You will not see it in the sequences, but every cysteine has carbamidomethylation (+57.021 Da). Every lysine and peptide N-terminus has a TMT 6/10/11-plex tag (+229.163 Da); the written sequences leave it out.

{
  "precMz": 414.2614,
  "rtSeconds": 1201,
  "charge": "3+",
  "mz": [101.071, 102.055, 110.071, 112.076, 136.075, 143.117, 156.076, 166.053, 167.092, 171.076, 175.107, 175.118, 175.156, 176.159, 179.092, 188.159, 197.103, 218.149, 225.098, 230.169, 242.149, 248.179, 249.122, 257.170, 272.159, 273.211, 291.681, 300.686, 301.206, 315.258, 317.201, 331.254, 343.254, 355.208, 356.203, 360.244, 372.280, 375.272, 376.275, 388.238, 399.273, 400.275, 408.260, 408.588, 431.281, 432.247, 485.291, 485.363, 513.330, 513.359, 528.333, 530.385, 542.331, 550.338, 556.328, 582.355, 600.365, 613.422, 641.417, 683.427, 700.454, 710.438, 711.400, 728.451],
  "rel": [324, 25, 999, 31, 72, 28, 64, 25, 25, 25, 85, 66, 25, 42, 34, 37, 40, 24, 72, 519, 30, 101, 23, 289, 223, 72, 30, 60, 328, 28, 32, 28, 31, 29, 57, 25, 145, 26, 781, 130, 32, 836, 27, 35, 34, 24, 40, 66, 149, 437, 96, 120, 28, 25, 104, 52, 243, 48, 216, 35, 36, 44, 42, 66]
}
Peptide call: AVLQSHK, probability 0.90
PTMs: only the fixed ones
Calculated mass: 1239.7705 Da
Intensity explained: 77%
Cleavages seen: 6 of 6
Source protein: Tudor domain-containing protein 7 (TDRD7, Q8NHU6)
Precursor neutral mass: 1239.762 Da
Residues the ladder does not order: none
What each peak is:
101.071	Imm-Q
110.071	Imm-H
197.103	int(SH-CO)
225.098	int(SH)
230.169	intact tag
242.149	int(LQ)
257.170	y2++
273.211	a1+
291.681	y3-H2O++
300.686	y3++
301.206	b1+
356.203	y4-NH3++
372.280	a2+
376.275	y1+
400.275	b2+
408.260	precursor-H2O+++
408.588	precursor-NH3+++
485.363	a3+
513.330	y2+
513.359	b3+
582.355	y3-H2O+
600.365	y3+
613.422	a4+
641.417	b4+
700.454	a5+
710.438	b5-H2O+
711.400	y4-NH3+
728.451	b5+

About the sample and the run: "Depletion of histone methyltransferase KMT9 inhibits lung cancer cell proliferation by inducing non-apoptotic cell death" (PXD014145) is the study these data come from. Taxon: Homo sapiens. Cells lysed in RapiGest/HEPES, reduced (DTT), alkylated (iodoacetamide), two-step trypsin digestion, iST desalting, TMT-10plex labelling, high-pH reversed-phase fractionation; nanoLC C18 on Q Exactive Plus, DDA top-10. Experimental condition: strain: A549; material: cells; time: 3 days after transfection; medium: DMEM with 10% fetal calf serum; mixed conditions: siControl and siKMT9alpha knock-down, 4 replicates each. Peptides were produced with trypsin as the protease. Fragment ions were generated by HCD.